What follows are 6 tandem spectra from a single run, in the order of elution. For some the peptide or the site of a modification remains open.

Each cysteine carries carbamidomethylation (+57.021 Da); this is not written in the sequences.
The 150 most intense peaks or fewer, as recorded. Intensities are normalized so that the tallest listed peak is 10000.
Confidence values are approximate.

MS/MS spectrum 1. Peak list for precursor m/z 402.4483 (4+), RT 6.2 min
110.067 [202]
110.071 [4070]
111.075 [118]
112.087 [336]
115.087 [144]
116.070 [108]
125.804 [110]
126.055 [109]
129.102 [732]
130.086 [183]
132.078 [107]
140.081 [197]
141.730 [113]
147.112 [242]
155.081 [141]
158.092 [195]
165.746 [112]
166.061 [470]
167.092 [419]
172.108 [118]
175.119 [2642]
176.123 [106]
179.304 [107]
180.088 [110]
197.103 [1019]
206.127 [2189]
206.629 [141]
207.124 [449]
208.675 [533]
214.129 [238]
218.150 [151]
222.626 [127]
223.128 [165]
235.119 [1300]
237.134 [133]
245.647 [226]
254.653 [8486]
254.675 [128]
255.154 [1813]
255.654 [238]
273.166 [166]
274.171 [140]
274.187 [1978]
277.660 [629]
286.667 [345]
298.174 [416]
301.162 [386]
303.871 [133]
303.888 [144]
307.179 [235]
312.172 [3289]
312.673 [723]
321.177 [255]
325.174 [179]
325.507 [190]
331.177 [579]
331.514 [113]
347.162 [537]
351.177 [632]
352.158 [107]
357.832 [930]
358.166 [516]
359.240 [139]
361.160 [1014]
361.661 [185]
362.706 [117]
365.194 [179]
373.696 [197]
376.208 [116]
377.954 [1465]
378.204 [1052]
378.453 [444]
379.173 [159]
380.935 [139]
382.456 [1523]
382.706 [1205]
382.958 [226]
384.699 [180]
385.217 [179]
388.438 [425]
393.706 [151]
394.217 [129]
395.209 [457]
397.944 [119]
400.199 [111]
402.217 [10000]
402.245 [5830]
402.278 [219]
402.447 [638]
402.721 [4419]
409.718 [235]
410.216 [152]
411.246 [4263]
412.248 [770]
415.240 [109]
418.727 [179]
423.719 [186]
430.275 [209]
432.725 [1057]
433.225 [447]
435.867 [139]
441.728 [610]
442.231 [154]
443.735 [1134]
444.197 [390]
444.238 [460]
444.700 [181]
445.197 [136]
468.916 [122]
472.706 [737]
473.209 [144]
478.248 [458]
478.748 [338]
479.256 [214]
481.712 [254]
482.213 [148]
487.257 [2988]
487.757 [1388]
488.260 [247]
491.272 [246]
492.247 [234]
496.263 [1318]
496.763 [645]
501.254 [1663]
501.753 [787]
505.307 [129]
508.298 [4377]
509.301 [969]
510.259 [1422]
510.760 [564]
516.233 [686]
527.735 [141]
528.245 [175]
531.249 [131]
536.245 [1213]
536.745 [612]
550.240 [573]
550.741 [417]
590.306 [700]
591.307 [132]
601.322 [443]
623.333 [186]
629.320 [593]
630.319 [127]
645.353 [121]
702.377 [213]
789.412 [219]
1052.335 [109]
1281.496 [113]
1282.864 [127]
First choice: GRSPRS[Phospho]PSGHPHVR, 0.98
Bonds covered: 11 of 13
Fragment annotation:
y4++	254.653
y4	508.298
y3	411.246
Imm-H	110.071
b6-H3PO4++	312.172
y1	175.119
y3++	206.127
y2	274.187
y4++ isotope	255.154
b10-H3PO4++	501.254
precursor-H3PO4++++	377.954
internal HP	235.119
y8++	443.735
b9-H3PO4++	432.725
precursor-H3PO4++++ isotope	378.204
b2-NH3	197.103
b6++	361.160
y4 isotope	509.301
b10-H3PO4++ isotope	501.753
y3 isotope	412.248
b9-H2O++	472.706
b6-H3PO4++ isotope	312.673
precursor++++	402.447
b5++	277.660
b10++	550.240
y8++ isotope	444.238
y9-H3PO4++	478.248
y7++	395.209
internal HP-CO	207.124
b9-H3PO4++ isotope	433.225
precursor-H3PO4++++ 2nd isotope	378.453
b10++ isotope	550.741
b8-H2O++	444.197
b3	301.162
y9-H3PO4++ isotope	478.748
Imm-R-NH3	112.087
b9++	481.712
y4-NH3	491.272
y4++ 2nd isotope	255.654
b2	214.129
y7	789.412
y6	702.377
y1-NH3	158.092
b6-H3PO4	623.333
b6++ isotope	361.661
b8-H2O++ isotope	444.700
a3	273.166
internal PSGH	379.173
b9++ isotope	482.213
b9-H2O++ isotope	473.209
y3++ isotope	206.629
internal HV	237.134
y3-NH3	394.217
y5	645.353
precursor-H2O++++	397.944
Imm-H isotope	111.075
b6-H2O++	352.158
y1 isotope	176.123

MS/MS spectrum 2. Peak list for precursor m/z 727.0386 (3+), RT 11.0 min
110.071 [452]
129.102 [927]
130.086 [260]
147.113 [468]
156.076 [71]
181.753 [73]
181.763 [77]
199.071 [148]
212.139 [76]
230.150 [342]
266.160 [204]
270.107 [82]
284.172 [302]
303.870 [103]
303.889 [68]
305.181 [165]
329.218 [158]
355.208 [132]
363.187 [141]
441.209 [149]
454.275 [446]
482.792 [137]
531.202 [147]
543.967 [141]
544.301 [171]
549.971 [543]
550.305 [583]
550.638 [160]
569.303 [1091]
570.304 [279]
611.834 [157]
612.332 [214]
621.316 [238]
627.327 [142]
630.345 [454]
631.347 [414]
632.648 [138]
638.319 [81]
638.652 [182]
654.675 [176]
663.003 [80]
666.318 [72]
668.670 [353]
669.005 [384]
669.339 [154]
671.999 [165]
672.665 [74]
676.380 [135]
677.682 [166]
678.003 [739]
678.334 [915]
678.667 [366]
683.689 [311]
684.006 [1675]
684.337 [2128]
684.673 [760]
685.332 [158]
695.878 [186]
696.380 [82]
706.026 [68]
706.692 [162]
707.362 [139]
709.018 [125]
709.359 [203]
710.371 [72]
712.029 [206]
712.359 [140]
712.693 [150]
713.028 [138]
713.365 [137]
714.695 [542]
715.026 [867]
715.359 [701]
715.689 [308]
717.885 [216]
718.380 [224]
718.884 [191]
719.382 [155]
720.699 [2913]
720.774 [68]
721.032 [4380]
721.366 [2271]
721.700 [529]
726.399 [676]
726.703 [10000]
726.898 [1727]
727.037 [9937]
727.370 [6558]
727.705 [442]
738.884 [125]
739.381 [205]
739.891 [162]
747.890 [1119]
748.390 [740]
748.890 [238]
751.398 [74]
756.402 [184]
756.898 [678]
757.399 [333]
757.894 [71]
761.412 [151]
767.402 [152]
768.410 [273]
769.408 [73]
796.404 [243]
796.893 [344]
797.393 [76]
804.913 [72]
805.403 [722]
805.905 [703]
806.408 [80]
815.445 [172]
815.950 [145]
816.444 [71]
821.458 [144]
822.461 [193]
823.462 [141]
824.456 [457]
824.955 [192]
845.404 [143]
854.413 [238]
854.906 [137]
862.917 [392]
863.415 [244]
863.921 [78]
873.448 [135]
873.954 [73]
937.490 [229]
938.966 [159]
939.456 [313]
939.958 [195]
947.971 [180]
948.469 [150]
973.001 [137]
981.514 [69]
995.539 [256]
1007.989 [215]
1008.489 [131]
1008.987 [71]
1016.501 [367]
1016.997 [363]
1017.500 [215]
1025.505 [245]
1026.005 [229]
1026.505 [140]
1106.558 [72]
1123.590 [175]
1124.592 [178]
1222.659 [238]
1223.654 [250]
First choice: ESAGADTRPTVRPRN[Deamidated]DVAHK as its M+1 isotope, 0.90
Bonds covered: 11 of 19
Fragment annotation:
precursor+++	726.703
precursor+++ isotope	727.037
precursor+++ 2nd isotope	727.370
precursor-NH3+++	721.032
precursor-H2O+++	720.699
precursor-NH3+++ isotope	721.366
b14++	747.890
y5	569.303
y1-H2O	129.102
b14++ isotope	748.390
b15++	805.403
b15++ isotope	805.905
precursor-NH3+++ 2nd isotope	721.700
y1	147.113
y14++	824.456
Imm-H	110.071
y4	454.275
precursor+++ 3rd isotope	727.705
b16++	862.917
b19++	1016.501
b19++ isotope	1016.997
b15-NH3++	796.893
b18-NH3++	939.456
y19+++	683.689
y2	284.172
y5 isotope	570.304
y1-NH3	130.086
b16++ isotope	863.415
b15-H2O++	796.404
b16-NH3++	854.413
b12++	621.316
b14++ 2nd isotope	748.890
y8	937.490
b19-NH3++	1007.989
b19++ 2nd isotope	1017.500
b14-NH3++	739.381
y2-H2O	266.160
b18-NH3++ isotope	939.958
y14++ isotope	824.955
y12++	695.878
b18++	947.971
y18+++	654.675
y14-H2O++	815.445
b18-H2O++	938.966
b18++ isotope	948.469
b2-H2O	199.071
b6	531.202
y14-H2O++ isotope	815.950
y18-NH3++	973.001
y15-NH3++	873.448
y3	355.208
b19-NH3++ isotope	1008.489
b14-H2O++	738.884
b3-H2O	270.107
y12++ isotope	696.380
b15++ 2nd isotope	806.408
b16++ 2nd isotope	863.921
b15-NH3++ isotope	797.393
y15-NH3++ isotope	873.954
y6-H2O	666.318
b19-NH3++ 2nd isotope	1008.987
y14-H2O++ 2nd isotope	816.444
y18++	981.514

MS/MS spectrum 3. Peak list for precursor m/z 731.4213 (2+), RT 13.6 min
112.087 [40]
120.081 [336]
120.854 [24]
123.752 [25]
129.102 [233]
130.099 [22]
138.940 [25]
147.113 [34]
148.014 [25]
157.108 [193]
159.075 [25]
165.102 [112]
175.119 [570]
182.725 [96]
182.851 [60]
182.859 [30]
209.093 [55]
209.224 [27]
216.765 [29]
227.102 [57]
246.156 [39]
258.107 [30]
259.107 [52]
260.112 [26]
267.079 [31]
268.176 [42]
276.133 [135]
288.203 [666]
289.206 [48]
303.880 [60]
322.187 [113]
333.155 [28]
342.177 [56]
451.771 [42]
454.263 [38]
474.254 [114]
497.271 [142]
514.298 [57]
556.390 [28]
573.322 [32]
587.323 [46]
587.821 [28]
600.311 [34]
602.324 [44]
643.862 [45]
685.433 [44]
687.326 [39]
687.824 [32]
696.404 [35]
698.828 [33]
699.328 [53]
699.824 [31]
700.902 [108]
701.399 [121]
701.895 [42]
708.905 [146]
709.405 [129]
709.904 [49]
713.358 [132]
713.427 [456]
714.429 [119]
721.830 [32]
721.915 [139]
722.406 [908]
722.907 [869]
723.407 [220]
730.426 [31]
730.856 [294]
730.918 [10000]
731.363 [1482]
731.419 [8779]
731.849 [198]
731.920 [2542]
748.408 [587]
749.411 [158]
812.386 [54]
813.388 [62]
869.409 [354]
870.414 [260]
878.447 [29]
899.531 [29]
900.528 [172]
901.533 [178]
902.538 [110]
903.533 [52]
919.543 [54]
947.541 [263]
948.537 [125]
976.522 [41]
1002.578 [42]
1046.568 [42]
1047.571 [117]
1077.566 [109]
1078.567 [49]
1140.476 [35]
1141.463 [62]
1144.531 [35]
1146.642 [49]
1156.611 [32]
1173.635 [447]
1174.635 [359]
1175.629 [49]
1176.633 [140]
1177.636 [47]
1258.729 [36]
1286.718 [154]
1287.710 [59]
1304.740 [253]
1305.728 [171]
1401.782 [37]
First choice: RKVTVEPHPELR as its M+1 isotope, 0.99
Bonds covered: 8 of 11 | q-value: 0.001
Fragment annotation:
precursor++	730.918
precursor++ isotope	731.419
precursor++ 2nd isotope	731.920
precursor-NH3++	722.406
precursor-NH3++ isotope	722.907
y2	288.203
y6	748.408
y1	175.119
b6	713.427
b10	1173.635
b10 isotope	1174.635
b8	947.541
y11	1304.740
precursor-NH3++ 2nd isotope	723.407
y1-H2O	157.108
y6 isotope	749.411
b11	1286.718
y4-NH3	497.271
y10	1176.633
precursor-H2O++	721.915
b8 isotope	948.537
b6 isotope	714.429
y9	1077.566
b11 isotope	1287.710
internal EP	227.102
y4	514.298
internal EP-H2O	209.093
a8	919.543
b10 2nd isotope	1175.629
y9 isotope	1078.567
y2 isotope	289.206
y10 isotope	1177.636
b10++	587.323
b11++	643.862
a6	685.433
b2-NH3	268.176
y8	976.522
Imm-R-NH3	112.087
a11	1258.729
b6-NH3	696.404
b10-NH3	1156.611
b10++ isotope	587.821

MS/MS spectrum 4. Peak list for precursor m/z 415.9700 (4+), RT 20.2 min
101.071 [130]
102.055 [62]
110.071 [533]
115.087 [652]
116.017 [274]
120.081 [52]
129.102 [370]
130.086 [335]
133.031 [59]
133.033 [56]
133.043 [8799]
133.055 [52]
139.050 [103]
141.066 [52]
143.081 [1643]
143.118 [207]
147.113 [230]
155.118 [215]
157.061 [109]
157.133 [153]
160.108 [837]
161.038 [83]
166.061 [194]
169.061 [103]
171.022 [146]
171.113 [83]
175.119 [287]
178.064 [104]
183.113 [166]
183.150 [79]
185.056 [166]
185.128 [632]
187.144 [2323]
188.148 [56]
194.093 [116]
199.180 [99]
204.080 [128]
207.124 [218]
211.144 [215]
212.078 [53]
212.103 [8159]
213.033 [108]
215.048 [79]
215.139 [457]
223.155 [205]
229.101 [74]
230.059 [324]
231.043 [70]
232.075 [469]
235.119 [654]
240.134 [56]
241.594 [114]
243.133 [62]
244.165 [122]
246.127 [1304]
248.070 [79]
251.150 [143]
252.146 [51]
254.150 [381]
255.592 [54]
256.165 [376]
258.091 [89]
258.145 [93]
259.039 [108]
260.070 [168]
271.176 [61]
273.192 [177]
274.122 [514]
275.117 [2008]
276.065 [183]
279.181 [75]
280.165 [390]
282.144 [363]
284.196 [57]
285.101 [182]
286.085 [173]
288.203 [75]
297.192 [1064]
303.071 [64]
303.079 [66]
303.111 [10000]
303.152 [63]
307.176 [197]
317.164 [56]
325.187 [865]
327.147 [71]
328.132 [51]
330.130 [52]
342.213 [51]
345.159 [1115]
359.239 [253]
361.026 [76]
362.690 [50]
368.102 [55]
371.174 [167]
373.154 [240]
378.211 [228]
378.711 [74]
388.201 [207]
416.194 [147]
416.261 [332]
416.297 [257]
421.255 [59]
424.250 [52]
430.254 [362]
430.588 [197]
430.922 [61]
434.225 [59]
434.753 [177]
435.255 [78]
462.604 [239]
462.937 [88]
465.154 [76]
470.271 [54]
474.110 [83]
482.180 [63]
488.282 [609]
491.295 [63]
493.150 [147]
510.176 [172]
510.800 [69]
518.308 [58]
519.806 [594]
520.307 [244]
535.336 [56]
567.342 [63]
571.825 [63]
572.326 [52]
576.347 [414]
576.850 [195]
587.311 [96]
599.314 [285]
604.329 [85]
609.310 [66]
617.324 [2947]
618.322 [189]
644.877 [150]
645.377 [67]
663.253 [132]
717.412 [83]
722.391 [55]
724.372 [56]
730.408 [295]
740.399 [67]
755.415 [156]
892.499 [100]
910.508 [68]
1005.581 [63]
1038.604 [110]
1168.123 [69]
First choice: CDPHIGLLHR[Dimethyl]GTEK, 0.70
Fragment annotation:
a1	133.043
y9++	519.806
Imm-H	110.071
y10++	576.347
y1-H2O	129.102
y11+++	430.254
y1-NH3	130.086
y9++ isotope	520.307
y12+++	462.604
y1	147.113
y6++	378.211
y11+++ isotope	430.588
y10++ isotope	576.850
b2	276.065
y7++	434.753
b4	510.176
y6	755.415
y11++	644.877
y9	1038.604
y2-H2O	258.145
y12+++ isotope	462.937
a2	248.070
y7++ isotope	435.255
y6++ isotope	378.711
y9-H2O++	510.800
y11++ isotope	645.377
y10-H2O++	567.342
a4	482.180
y8++	491.295
Imm-E	102.055
y11+++ 2nd isotope	430.922
y4	434.225
internal HIGL	421.255
internal PHIGL	518.308
internal IGL	284.196
b4++	255.592

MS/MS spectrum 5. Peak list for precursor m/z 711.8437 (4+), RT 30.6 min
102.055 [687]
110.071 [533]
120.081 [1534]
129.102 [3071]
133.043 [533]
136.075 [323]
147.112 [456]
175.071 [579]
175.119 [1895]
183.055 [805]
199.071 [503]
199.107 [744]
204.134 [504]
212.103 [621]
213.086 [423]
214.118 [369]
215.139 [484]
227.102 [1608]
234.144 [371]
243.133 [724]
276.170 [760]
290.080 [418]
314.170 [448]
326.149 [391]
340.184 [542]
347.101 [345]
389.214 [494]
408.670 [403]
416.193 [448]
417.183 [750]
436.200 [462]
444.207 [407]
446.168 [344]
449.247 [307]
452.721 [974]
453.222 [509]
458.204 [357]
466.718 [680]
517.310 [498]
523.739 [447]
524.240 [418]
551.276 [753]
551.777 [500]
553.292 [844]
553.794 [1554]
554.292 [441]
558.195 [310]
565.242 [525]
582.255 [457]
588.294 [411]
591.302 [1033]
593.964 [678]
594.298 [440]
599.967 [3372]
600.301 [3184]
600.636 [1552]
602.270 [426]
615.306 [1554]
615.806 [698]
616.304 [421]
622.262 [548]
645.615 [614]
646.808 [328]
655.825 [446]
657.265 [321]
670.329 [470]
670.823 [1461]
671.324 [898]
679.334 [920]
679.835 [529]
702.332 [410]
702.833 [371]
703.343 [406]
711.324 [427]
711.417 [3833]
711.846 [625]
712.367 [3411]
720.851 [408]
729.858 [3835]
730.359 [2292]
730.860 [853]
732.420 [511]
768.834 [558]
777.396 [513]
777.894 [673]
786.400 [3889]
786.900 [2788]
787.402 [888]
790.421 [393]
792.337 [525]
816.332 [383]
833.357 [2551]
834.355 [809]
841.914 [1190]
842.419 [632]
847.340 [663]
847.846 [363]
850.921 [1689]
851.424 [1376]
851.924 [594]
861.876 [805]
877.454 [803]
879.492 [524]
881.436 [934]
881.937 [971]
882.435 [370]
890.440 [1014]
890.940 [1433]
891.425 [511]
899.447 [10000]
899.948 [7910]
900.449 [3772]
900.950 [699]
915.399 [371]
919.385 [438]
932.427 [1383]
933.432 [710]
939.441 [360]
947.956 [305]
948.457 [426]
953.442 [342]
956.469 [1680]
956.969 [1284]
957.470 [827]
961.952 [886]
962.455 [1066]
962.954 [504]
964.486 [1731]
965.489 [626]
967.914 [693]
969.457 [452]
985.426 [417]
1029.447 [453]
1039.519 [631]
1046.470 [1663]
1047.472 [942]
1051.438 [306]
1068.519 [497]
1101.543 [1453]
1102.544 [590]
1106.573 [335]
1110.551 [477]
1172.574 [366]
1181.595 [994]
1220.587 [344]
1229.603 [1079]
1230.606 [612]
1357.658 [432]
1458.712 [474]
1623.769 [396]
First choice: FKCEGPNVNPELTQGAHSSCLKVDR as its M+1 isotope, 0.99
Bonds covered: 20 of 24 | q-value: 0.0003
Fragment annotation:
y16++	899.447
y16++ isotope	899.948
y14++	786.400
y13++	729.858
y16++ 2nd isotope	900.449
y16+++	599.967
y16+++ isotope	600.301
y14++ isotope	786.900
b7	833.357
y13++ isotope	730.359
y1	175.119
y8	964.486
y15++	850.921
y17++	956.469
b9	1046.470
internal PE	227.102
y11++	615.306
y16+++ 2nd isotope	600.636
Imm-F	120.081
y12-NH3++	670.823
y9	1101.543
y16-NH3++	890.940
b8	932.427
y15++ isotope	851.424
y17++ isotope	956.969
y15-H2O++	841.914
y11	1229.603
y16-H2O++	890.440
b9 isotope	1047.472
y12++	679.334
y12-NH3++ isotope	671.324
y14++ 2nd isotope	787.402
y13++ 2nd isotope	730.860
y17++ 2nd isotope	957.470
b7 isotope	834.355
y7	877.454
b2	276.170
y9++	551.276
b7++	417.183
internal PE-CO	199.107
internal EL	243.133
b8 isotope	933.432
y16++ 3rd isotope	900.950
y11++ isotope	615.806
Imm-E	102.055
b8++	466.718
y14-NH3++	777.894
y15-H2O++ isotope	842.419
y8 isotope	965.489
internal PN	212.103
y11 isotope	1230.606
y15++ 2nd isotope	851.924
y9 isotope	1102.544
internal SS	175.071
b5	622.262
internal PEL	340.184
Imm-C(cam)	133.043
Imm-H	110.071
y12++ isotope	679.835
b4	565.242
y14-H2O++	777.396
y9++ isotope	551.777
y4	517.310
y3	389.214
internal LT	215.139
y13	1458.712
y12-H2O++	670.329
b3	436.200
b9-NH3	1029.447
b9++	523.739
y12	1357.658
precursor+++	948.457
y11++ 2nd isotope	616.304
internal CE	290.080
b9++ isotope	524.240
y13-H2O++	720.851
b7-NH3++	408.670
y6	790.421
b7-NH3	816.332
b8-NH3	915.399
internal NV	214.118
y10	1172.574
b8-NH3++	458.204
internal CEG	347.101
y17-NH3++	947.956

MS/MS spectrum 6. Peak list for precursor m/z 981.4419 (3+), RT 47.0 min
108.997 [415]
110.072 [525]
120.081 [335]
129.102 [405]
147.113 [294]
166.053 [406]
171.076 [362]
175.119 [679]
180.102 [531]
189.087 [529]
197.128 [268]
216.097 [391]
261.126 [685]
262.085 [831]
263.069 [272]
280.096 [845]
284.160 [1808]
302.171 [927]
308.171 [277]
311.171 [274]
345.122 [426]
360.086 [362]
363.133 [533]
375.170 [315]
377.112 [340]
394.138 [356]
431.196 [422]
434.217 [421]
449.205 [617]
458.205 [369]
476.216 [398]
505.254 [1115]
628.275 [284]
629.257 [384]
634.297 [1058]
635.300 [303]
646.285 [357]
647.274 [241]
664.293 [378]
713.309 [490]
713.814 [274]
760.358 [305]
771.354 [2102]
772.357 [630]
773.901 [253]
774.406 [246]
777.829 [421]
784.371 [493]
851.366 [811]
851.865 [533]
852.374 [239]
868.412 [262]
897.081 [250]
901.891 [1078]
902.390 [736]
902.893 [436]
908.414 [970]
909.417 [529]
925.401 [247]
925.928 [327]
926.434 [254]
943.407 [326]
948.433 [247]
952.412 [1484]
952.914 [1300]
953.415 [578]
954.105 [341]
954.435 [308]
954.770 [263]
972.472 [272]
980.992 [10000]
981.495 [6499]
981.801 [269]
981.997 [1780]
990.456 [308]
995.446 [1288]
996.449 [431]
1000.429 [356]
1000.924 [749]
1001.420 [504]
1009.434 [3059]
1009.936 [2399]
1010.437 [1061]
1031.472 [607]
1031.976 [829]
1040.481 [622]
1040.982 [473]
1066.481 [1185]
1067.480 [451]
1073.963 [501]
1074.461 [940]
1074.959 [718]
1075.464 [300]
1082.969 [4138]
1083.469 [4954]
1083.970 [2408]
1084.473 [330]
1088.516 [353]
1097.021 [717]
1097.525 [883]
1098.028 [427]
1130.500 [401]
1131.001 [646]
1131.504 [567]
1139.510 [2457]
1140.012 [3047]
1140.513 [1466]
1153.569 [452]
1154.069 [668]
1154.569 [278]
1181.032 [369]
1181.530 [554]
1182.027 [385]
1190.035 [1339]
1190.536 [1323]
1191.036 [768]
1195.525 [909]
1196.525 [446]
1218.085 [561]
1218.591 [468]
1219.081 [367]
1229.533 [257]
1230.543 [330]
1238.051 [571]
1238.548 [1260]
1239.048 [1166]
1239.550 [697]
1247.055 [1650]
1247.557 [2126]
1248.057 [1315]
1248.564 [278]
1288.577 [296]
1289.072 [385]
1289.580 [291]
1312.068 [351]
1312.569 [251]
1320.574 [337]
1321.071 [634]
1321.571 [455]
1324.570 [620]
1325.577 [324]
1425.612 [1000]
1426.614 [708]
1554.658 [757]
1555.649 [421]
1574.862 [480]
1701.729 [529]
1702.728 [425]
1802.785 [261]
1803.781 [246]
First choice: STLM[Oxidation]NTLFNTTFETEEASHHEACVR as its M+1 isotope, 0.99
Bonds covered: 22 of 24 | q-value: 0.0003
Fragment annotation:
y18++ isotope	1083.469
y18++	1082.969
y17++	1009.434
y19++ isotope	1140.012
y19++	1139.510
y18++ 2nd isotope	1083.970
y17++ isotope	1009.936
y21++ isotope	1247.557
y6	771.354
b3-H2O	284.160
y21++	1247.055
y16++	952.412
y19++ 2nd isotope	1140.513
y20++	1190.035
y20++ isotope	1190.536
y21++ 2nd isotope	1248.057
y16++ isotope	952.914
y8	995.446
y21-NH3++	1238.548
y9	1066.481
y21-NH3++ isotope	1239.048
y4	505.254
y15++	901.891
y17++ 2nd isotope	1010.437
y5	634.297
y12	1425.612
y7	908.414
y18-NH3++	1074.461
b3	302.171
y10	1195.525
internal M[Oxidation]N	262.085
y14++	851.366
y20++ 2nd isotope	1191.036
y13	1554.658
y17-NH3++	1000.924
y15++ isotope	902.390
y18-NH3++ isotope	1074.959
y12 isotope	1426.614
y21-NH3++ 2nd isotope	1239.550
internal LM[Oxidation]	261.126
y1	175.119
y19-NH3++	1131.001
y22++ isotope	1321.071
y6 isotope	772.357
y11	1324.570
b4	449.205
y16++ 2nd isotope	953.415
y21-H2O++	1238.051
y19-NH3++ isotope	1131.504
y20-H2O++ isotope	1181.530
internal M[Oxidation]NT	363.133
y14++ isotope	851.865
b2	189.087
y14	1701.729
y7 isotope	909.417
Imm-H	110.072
y17-NH3++ isotope	1001.420
y18-H2O++	1073.963
y12++	713.309
y22++ 2nd isotope	1321.571
y9 isotope	1067.480
y10 isotope	1196.525
y15++ 2nd isotope	902.893
y8 isotope	996.449
internal M[Oxidation]NT-H2O	345.122
y14 isotope	1702.728
b4-H2O	431.196
y13 isotope	1555.649
y3	434.217
y13++	777.829
y19-H2O++	1130.500
internal TLM[Oxidation]N	476.216
internal NT	216.097
y20-H2O++ 2nd isotope	1182.027
y22-CH4SO++ isotope	1289.072
b6	664.293
y20-H2O++	1181.032
b2-H2O	171.076
b6-H2O	646.285
y17-H2O++	1000.429
y22-NH3++	1312.068
y22++	1320.574
Imm-F	120.081
y18++ 3rd isotope	1084.473
y16-H2O++	943.407
y11 isotope	1325.577
internal LM[Oxidation]N	375.170
b7-NH3	760.358
y5 isotope	635.300
y18-NH3++ 2nd isotope	1075.464
y22-CH4SO++	1288.577
y22-CH4SO++ 2nd isotope	1289.580
y21++ 3rd isotope	1248.564
y12++ isotope	713.814
y15	1802.785
y22-NH3++ isotope	1312.569
y15 isotope	1803.781
b6-NH3	647.274
y14++ 2nd isotope	852.374

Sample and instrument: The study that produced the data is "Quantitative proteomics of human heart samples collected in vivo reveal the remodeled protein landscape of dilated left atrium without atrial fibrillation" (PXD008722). Sample origin: Homo sapiens. The sample: material: right atrium biopsy; clinical group: mitral valve regurgitation; fraction: 1. Proteolysis: trypsin. Instrument = Q Exactive; fragmentation = HCD.